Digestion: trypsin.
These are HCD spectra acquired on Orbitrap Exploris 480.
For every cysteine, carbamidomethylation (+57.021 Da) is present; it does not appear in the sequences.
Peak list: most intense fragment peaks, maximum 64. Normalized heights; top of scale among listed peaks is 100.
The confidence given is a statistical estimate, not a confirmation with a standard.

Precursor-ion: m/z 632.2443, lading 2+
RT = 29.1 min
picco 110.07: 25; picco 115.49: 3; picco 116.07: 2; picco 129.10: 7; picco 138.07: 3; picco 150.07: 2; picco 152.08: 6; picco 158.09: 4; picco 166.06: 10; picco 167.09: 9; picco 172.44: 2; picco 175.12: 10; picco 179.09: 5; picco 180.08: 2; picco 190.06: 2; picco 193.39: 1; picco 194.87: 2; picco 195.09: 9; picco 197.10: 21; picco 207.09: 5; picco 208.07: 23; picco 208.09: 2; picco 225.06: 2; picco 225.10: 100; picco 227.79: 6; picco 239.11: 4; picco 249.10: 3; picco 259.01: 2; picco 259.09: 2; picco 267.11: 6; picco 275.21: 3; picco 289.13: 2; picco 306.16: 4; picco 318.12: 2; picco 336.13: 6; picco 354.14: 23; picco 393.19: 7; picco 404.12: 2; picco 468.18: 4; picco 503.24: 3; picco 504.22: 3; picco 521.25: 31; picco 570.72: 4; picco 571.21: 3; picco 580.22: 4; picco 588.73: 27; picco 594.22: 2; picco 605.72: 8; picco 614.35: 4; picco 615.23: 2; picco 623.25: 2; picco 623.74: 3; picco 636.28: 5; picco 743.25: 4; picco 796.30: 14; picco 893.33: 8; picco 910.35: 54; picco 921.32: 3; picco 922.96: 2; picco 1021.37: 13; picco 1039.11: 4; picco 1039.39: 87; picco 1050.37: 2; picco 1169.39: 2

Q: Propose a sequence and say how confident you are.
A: SHENCDQSMR
Reliability: 99%
Next best: none

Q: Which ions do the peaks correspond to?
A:
225.10	b2
1039.39	y8
910.35	y7
521.25	y4
588.73	y9++
110.07	imm(H)
354.14	b3
197.10	a2
796.30	y6
1021.37	y8-H2O
175.12	y1
893.33	y7-NH3
393.19	y3
267.11	internal HE
336.13	b3-H2O
636.28	y5
207.09	b2-H2O
306.16	y2
580.22	y9-NH3++
239.11	internal HE-CO
468.18	b4
158.09	y1-NH3
249.10	internal HE-H2O
504.22	y4-NH3
503.24	y4-H2O
289.13	y2-NH3

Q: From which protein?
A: Serine/threonine-protein kinase 3 (Stk3, Q9JI10), residues 412 to 421.

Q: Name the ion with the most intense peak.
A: Ion: b2. m/z: 225.10. Corresponds to the first 2 residues (SH), charge 1+.

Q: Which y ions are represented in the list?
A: y1, y2, y3, y4, y5, y6, y7, y8 and y9.